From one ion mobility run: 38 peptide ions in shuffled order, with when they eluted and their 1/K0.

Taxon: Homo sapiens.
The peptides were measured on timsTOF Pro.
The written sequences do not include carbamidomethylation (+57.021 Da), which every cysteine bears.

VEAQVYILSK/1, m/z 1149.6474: 49.4 min, 1/K0 1.303
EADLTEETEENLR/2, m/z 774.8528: 44.6 min, 1/K0 1.033
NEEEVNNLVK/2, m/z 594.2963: 33.6 min, 1/K0 0.921
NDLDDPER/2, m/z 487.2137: 21.0 min, 1/K0 0.809
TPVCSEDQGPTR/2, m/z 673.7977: 20.5 min, 1/K0 0.927
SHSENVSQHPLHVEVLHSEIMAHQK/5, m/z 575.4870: 36.9 min, 1/K0 0.897
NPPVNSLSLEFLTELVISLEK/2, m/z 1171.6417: 114.4 min, 1/K0 1.297
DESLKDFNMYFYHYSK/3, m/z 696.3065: 66.7 min, 1/K0 0.941
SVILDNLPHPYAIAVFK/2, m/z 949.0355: 83.8 min, 1/K0 1.177
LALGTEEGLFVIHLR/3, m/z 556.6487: 81.8 min, 1/K0 0.881
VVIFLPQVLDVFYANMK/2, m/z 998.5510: 111.2 min, 1/K0 1.202
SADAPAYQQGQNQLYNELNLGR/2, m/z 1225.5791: 67.0 min, 1/K0 1.269
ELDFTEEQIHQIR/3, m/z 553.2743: 52.0 min, 1/K0 0.871
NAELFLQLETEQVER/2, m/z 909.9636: 75.4 min, 1/K0 1.126
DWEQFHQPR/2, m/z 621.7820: 36.5 min, 1/K0 0.945
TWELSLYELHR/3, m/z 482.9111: 66.8 min, 1/K0 0.802
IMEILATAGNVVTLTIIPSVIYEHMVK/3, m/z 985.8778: 111.4 min, 1/K0 1.082
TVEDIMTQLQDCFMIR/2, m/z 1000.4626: 102.5 min, 1/K0 1.168
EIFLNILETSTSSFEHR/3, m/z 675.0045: 88.7 min, 1/K0 0.950
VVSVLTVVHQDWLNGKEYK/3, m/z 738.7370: 69.6 min, 1/K0 0.987
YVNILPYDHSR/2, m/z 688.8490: 45.6 min, 1/K0 1.025
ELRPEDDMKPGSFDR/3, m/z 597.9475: 38.2 min, 1/K0 0.866
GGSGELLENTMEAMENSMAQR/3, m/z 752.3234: 87.5 min, 1/K0 0.979
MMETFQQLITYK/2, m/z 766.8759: 75.6 min, 1/K0 1.022
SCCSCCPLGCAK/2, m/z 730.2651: 24.8 min, 1/K0 0.972
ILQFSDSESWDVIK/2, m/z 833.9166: 78.0 min, 1/K0 1.096
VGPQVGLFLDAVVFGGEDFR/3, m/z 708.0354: 107.5 min, 1/K0 0.963
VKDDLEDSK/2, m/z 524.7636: 9.9 min, 1/K0 0.851
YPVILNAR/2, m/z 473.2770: 44.6 min, 1/K0 0.834
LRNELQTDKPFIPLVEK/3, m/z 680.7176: 57.5 min, 1/K0 0.941
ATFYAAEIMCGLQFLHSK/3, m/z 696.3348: 92.8 min, 1/K0 0.940
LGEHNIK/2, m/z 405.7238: 14.7 min, 1/K0 0.779
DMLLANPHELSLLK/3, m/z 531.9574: 74.4 min, 1/K0 0.897
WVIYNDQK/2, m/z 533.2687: 41.7 min, 1/K0 0.902
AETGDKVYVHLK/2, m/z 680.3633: 25.7 min, 1/K0 1.008
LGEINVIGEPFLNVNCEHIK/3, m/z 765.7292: 77.9 min, 1/K0 1.016
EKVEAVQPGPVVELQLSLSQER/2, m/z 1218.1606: 72.4 min, 1/K0 1.325
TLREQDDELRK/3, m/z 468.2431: 16.6 min, 1/K0 0.770